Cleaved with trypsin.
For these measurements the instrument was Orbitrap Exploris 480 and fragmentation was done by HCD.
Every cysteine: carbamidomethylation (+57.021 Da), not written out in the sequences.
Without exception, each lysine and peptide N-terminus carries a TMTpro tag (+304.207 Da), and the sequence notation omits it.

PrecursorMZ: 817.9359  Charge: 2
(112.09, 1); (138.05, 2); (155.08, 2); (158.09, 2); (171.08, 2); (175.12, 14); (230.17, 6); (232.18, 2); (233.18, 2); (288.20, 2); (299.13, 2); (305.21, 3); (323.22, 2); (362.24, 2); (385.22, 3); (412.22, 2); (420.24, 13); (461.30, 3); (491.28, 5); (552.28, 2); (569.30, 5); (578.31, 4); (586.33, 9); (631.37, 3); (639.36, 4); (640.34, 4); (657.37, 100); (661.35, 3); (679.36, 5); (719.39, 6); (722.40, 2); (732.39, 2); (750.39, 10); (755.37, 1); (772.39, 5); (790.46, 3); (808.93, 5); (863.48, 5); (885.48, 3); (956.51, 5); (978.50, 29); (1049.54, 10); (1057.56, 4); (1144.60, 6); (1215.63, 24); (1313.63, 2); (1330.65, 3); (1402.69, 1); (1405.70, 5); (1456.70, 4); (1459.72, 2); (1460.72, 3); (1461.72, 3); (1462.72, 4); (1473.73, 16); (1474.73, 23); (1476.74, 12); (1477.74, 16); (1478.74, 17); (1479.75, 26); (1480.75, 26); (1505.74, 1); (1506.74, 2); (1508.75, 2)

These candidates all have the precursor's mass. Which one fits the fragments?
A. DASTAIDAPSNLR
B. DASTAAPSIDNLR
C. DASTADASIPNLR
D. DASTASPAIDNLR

Answer A: DASTAIDAPSNLR.

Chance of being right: 99%
Annotation: 175.12 [y1], 288.20 [y2], 586.33 [y5], 657.37 [y6], 772.39 [y7], 885.48 [y8], 956.51 [y9], 1057.56 [y10], 1144.60 [y11], 1215.63 [y12], 420.24 [b1], 491.28 [b2], 578.31 [b3], 679.36 [b4], 750.39 [b5], 863.48 [b6], 978.50 [b7], 1049.54 [b8], 158.09 [y1-NH3], 385.22 [y3-NH3], 569.30 [y5-NH3], 639.36 [y6-H2O], 640.34 [y6-NH3], 755.37 [y7-NH3], 661.35 [b4-H2O], 732.39 [b5-H2O], 722.40 [a5], 808.93 [prec-H2O(2+)], 299.13 [internal PSN], 412.22 [internal PSNL], 112.09 [immonium R-NH3], 305.21 [tag ion]